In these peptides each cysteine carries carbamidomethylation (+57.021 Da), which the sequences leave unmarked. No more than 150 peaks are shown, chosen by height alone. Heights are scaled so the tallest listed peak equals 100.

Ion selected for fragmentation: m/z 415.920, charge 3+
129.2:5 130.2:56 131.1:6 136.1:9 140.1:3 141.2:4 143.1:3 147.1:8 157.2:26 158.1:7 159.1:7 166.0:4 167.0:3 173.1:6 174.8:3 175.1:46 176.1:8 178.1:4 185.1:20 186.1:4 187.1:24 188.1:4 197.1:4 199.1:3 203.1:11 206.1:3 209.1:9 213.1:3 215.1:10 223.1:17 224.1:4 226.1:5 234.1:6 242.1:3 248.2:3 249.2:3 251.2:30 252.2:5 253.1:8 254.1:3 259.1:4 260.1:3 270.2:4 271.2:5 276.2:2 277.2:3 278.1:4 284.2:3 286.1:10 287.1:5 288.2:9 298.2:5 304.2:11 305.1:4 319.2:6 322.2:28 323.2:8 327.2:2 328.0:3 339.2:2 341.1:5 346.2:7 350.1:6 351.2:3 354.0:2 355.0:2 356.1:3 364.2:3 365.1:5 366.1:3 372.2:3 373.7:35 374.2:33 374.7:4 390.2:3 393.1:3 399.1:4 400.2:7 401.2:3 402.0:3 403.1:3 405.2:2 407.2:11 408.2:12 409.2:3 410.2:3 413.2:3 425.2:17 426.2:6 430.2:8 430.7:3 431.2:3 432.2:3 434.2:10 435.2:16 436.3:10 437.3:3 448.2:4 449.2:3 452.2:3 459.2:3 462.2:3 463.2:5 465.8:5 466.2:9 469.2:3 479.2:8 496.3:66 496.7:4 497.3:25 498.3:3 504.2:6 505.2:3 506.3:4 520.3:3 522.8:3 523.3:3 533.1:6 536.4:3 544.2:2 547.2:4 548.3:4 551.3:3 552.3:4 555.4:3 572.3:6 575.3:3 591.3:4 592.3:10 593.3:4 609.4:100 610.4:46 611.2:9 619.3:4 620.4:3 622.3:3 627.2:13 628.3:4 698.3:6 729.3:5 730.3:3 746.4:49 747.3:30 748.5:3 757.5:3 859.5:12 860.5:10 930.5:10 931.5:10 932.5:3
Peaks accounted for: 175.1 y1, 288.2 y2, 425.2 y3, 496.3 y4, 609.4 y5, 746.4 y6, 373.7 y6++, 859.5 y7, 930.5 y8, 466.2 y8++, 203.1 b2, 157.2 y1-H2O, 407.2 y3-H2O, 408.2 y3-NH3, 479.2 y4-NH3, 592.3 y5-NH3, 185.1 b2-H2O, 409.2 y3-NH3 isotope, 426.2 y3 isotope, 593.3 y5-NH3 isotope, 610.4 y5 isotope, 747.3 y6 isotope
Candidate: TTLALHLAHLR (99%)
PTMs: none | Elemental formula: C56H96N18O14 | Theoretical neutral mass: 1244.7353 Da | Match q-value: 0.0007 | Neutral mass: 1244.738 Da | Residues the ladder does not order: none

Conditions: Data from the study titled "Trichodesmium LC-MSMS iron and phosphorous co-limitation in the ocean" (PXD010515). Sample from Trichodesmium erythraeum IMS101. Sample conditions: strain: IMS101. Protein cleavage by trypsin. These spectra were measured on Orbitrap Fusion. Fragment tolerance: 0.5 m/z.